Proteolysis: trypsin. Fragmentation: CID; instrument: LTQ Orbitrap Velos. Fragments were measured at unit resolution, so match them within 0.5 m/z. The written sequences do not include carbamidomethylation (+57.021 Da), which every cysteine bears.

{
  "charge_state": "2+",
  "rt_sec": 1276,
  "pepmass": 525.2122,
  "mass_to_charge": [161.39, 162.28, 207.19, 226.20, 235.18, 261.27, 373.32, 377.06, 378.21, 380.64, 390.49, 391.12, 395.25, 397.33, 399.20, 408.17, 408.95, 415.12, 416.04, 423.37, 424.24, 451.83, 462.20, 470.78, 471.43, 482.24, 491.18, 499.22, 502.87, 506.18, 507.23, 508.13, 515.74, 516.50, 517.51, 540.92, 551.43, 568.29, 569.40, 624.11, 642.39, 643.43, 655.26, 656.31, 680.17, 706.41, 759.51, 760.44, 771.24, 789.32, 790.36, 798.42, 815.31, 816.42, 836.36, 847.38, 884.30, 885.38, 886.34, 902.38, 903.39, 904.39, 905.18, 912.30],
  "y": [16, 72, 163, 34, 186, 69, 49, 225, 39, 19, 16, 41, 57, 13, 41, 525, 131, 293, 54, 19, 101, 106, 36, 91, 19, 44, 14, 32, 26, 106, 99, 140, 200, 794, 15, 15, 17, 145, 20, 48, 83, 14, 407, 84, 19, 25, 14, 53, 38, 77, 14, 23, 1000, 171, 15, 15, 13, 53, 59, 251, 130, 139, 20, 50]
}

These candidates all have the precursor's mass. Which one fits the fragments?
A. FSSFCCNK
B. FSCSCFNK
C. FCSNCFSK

B fits best. Matches among the b and y ions: 8 for A, 12 for B and 7 for C.

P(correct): 0.99
Peak identities: 207.19 = a2 | 235.18 = b2 | 261.27 = y2 | 377.06 = b3-H2O | 378.21 = b3-H2O isotope | 395.25 = b3 | 399.20 = y6-H2O^2 | 408.17 = y3 | 451.83 = y7^2 | 482.24 = b4 | 516.50 = precursor-H2O^2 | 568.29 = y4 | 569.40 = y4 isotope | 655.26 = y5 | 656.31 = y5 isotope | 771.24 = b6-H2O | 789.32 = b6 | 790.36 = b6 isotope | 798.42 = y6-NH3 | 815.31 = y6 | 816.42 = y6 isotope | 886.34 = b7-NH3 | 902.38 = y7 | 903.39 = b7